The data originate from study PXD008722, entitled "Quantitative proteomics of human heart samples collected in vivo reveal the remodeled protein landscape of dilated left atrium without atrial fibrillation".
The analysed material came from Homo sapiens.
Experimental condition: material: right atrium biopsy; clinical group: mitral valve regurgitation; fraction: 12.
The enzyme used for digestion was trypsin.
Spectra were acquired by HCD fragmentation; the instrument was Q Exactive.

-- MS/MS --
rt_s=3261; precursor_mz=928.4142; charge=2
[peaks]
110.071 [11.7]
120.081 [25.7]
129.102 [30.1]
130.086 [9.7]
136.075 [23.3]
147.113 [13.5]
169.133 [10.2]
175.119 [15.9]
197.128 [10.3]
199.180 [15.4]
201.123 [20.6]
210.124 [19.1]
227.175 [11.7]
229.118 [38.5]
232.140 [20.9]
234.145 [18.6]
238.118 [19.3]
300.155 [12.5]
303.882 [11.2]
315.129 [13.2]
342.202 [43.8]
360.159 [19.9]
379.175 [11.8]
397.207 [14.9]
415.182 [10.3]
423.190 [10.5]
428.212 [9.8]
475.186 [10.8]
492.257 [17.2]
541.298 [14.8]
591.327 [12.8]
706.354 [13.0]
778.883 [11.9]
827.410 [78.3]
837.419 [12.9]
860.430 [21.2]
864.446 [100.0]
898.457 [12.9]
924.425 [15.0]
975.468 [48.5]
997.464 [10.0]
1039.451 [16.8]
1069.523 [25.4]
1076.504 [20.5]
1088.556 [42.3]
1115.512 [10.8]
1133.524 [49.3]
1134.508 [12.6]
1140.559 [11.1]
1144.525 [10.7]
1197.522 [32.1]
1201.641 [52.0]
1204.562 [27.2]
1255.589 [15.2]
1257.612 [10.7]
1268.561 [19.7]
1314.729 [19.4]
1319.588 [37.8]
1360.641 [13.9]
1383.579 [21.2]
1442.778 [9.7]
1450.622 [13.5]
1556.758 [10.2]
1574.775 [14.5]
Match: LDLMDAGTDAM[+15.9949]DVLM[+15.9949]GR - near certain
Modifications: oxidation on M11 and oxidation on M15
Protein: Dynamin-1-like protein (DNM1L, O00429)
Residues: 217-233
Species: Homo sapiens
Measured neutral mass: 1854.814 Da
Order taken from the database: L1-D2, G7-T8, A10-M11
Interpreted peaks: y1 (175.119); y2 (232.140); y3 (379.175); y4 (492.257); y5 (591.327); y6 (706.354); y8 (924.425); y9 (1039.451); y11 (1197.522); y12 (1268.561); y13 (1383.579); b2 (229.118); b3 (342.202); y8-CH4SO (860.430); y10-CH4SO (1076.504); y11-CH4SO (1133.524); y12-CH4SO (1204.562); y13-CH4SO (1319.588); y14-CH4SO (1450.622); a2 (201.123); int DLM (360.159); int DLMD (475.186)